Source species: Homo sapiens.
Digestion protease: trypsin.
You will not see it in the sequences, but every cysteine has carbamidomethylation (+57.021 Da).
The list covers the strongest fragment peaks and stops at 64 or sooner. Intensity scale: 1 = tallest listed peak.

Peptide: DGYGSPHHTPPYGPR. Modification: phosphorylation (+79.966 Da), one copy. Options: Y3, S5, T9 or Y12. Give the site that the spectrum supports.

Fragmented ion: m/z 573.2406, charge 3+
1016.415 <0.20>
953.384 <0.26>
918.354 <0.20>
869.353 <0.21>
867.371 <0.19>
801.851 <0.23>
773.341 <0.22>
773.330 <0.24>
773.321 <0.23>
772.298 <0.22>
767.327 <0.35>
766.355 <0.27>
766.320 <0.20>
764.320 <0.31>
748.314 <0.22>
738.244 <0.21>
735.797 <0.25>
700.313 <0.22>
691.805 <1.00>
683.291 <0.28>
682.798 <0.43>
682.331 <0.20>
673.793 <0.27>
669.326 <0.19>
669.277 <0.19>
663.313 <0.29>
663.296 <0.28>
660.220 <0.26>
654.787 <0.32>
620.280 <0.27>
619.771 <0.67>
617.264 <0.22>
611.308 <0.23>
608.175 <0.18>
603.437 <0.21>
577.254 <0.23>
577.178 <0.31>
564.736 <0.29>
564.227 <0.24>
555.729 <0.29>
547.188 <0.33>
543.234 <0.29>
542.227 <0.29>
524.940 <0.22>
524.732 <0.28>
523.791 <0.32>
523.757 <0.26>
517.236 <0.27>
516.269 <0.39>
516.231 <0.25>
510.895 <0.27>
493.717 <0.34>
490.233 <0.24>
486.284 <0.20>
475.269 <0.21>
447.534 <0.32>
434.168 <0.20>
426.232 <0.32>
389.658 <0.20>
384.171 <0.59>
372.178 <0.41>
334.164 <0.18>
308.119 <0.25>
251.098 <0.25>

Y12 is the modified position, so the peptide reads DGYGSPHHTPPY[+79.9663]GPR. Take y5 at 669.277 and y6 at 766.320: this evidence fits Y12 and not T9. Take y10^2 at 619.771, y6 at 766.320 and y7 at 867.371: this evidence fits Y12 and not S5. With the modification on Y12 there is a fit to y10^2 at 619.771, y11^2 at 663.296 and y12^2 at 691.805; with it on Y3 there is not.

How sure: near certain
Assigned peaks: y5 (669.277); y6 (766.320); y7 (867.371); y10^2 (619.771); y11^2 (663.296); y12^2 (691.805); y13^2 (773.341); y14^2 (801.851); b14^2 (772.298); y8-H2O^2 (493.717); y11-NH3^2 (654.787); y12-H2O^2 (682.798); y12-NH3^2 (683.291); y13-H2O^2 (764.320); b11-H2O^2 (564.736); a3 (308.119); internal PHH (372.178)